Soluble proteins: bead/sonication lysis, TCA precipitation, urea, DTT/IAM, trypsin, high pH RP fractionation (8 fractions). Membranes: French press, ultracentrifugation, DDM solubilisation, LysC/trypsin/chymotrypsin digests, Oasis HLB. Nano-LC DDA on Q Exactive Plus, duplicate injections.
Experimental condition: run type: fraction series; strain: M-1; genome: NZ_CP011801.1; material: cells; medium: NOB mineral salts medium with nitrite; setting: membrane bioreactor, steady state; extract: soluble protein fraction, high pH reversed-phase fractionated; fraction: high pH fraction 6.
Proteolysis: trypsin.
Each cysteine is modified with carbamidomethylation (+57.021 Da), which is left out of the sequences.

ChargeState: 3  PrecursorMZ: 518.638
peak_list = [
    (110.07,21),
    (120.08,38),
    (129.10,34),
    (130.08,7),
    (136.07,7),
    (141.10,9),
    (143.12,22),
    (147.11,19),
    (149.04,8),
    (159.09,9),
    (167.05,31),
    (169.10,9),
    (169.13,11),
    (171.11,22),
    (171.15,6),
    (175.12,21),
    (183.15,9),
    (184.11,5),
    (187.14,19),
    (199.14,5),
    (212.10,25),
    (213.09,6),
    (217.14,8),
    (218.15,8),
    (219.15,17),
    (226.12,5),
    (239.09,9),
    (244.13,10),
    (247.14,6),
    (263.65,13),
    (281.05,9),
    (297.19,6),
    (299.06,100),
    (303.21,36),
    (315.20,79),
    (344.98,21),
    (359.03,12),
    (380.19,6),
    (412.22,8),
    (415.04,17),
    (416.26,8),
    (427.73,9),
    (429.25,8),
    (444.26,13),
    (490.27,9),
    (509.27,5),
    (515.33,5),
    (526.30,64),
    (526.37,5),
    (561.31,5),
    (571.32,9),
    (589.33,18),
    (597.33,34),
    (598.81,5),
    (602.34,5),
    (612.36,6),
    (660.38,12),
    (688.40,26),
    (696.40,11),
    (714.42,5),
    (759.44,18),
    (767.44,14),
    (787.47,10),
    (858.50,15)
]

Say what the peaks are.
y1 +K 147.11, y2 +A 218.15, y3 +P 315.20, y4 +N 429.25, y5 +P 526.30, y5^2+ 263.65, y6 +A 597.33, y7 +V 696.40, y8 +A 767.44, b2 +VF 247.14, b4 +DK 490.27, b5 +V 589.33, b6 +V 688.40, b7 +V 787.47, b8 +A 858.50, y1-H2O 129.10, y1-NH3 130.08, y3-H2O 297.19, y4-NH3 412.22, y5-NH3 509.27, b5-H2O 571.32, b13-NH3^2+ 660.38, a2 219.15, internal AP-CO 141.10, internal VA-CO 143.12, internal AP 169.10, internal VA 171.11, internal VV-CO 171.15, internal PN-CO 184.11, internal VV 199.14, internal PN 212.10, internal DK 244.13, internal APNP 380.19, F immonium 120.08

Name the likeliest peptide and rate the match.
VFDKVVVAVAPNPAK
Assignment confidence: 0.99

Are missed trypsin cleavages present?
The chain stayed uncut after K4, which makes 1.

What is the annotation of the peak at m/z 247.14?
At m/z 247.14 the ion is b2, which denotes the first 2 residues (VF), charge 1+.

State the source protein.
Phosphopantetheine adenylyltransferase (coaD, A0A0K2GC93), residues 27 to 41.

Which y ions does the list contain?
y1, y2, y3, y4, y5, y6, y7 and y8.